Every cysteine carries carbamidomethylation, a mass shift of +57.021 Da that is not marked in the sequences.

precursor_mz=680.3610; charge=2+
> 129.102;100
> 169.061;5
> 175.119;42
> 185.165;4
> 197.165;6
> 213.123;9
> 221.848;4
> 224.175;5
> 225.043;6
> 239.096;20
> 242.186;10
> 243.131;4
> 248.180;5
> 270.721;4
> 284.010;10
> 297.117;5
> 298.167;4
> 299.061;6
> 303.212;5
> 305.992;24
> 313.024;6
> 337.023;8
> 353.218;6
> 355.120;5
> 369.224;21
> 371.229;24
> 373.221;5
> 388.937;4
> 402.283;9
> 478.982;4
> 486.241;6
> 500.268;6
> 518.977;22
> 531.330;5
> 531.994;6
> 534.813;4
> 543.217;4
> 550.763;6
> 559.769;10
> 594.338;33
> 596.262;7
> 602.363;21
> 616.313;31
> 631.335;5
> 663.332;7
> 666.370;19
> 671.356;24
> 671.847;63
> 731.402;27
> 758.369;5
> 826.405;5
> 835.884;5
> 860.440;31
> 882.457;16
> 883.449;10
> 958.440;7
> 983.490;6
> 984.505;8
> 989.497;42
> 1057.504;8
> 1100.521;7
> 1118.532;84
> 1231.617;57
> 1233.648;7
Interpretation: KLEEEEAEVKR (confidence 0.99)
Molecular formula: C57H98N16O22; Monoisotopic mass: 1358.7042 Da; Explained intensity: 55%; Bonds covered: 10 of 10; From protein: Bromodomain-containing protein 8 (BRD8, Q9H0E9); Observed mass: 1358.707 Da
Assignments: y1 at 175.12 | y2 at 303.21 | y3 at 402.28 | y4 at 531.33 | y5 at 602.36 | y6 at 731.40 | y7 at 860.44 | y8 at 989.50 | y9 at 1118.53 | y9^2 at 559.77 | y10 at 1231.62 | y10^2 at 616.31 | b2 at 242.19 | b3 at 371.23 | b4 at 500.27 | b8 at 958.44 | b9 at 1057.50 | y8-H2O^2 at 486.24 | y9-H2O at 1100.52 | y9-H2O^2 at 550.76 | b2-H2O at 224.18 | b3-H2O at 353.22 | precursor-H2O^2 at 671.36 | precursor-NH3^2 at 671.85

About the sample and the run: In terms of species, the sample is from Homo sapiens. Enzymatic digestion was performed using trypsin. Spectra were acquired by HCD fragmentation.